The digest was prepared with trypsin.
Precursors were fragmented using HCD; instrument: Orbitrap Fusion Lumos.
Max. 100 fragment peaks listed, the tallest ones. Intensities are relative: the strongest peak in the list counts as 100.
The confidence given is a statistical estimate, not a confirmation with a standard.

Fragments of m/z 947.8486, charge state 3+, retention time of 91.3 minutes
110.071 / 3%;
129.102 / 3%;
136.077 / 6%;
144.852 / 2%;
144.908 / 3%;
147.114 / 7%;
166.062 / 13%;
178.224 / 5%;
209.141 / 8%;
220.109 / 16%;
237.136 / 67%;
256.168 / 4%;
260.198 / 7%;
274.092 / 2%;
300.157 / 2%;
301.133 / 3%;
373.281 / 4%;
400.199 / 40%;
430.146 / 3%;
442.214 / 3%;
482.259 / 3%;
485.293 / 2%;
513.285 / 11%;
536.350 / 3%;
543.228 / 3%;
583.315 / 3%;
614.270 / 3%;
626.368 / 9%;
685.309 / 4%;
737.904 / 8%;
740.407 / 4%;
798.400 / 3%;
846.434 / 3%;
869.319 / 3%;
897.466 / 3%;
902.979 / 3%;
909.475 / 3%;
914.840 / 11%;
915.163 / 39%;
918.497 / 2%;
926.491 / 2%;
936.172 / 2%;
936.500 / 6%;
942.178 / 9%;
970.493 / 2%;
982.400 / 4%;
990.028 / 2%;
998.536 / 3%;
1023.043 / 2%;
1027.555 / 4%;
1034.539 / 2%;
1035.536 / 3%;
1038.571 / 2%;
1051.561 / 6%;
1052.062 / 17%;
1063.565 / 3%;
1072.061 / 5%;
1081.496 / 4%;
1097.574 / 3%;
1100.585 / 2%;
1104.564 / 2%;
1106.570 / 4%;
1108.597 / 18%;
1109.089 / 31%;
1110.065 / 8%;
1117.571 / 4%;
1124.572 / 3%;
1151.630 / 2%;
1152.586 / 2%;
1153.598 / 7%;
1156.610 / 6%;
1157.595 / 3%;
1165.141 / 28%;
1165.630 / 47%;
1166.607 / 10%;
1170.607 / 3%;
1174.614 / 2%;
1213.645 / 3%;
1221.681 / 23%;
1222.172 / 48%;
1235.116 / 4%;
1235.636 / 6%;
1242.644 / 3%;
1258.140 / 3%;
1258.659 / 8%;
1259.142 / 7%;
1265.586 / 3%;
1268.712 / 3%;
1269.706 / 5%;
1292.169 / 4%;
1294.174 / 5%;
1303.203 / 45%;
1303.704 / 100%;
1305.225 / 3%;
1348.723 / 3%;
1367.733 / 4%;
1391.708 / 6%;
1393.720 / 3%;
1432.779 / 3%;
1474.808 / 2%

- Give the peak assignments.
  147.114: y1
260.198: y2
373.281: y3
536.350: y4
1474.808: y11
737.904: y11++
1023.043: y16++
1051.561: y17++
1108.597: y18++
1165.141: y19++
1221.681: y20++
1303.203: y21++
237.136: b2
400.199: b3
513.285: b4
626.368: b5
740.407: b6
1038.571: b9
1367.733: b12
998.536: b17++
1072.061: b18++
1153.598: b19++
1235.116: b20++
129.102: y1-H2O
1156.610: y19-NH3++
1294.174: y21-H2O++
990.028: b17-NH3++
1063.565: b18-NH3++
209.141: a2
485.293: a4
942.178: p-NH3+++
110.071: immonium H
136.077: immonium Y
1109.089: y18++ isotope
1222.172: y20++ isotope
1303.704: y21++ isotope

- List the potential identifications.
  VHYILNGQILTDERELTFYYLIK
Reliability: 0.99

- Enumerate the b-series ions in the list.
  b2, b3, b4, b5, b6, b9, b12, b17, b18, b19 and b20.

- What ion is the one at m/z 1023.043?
  The peak at m/z 1023.043 is y16++: the last 16 residues (QILTDERELTFYYLIK), charge 2+.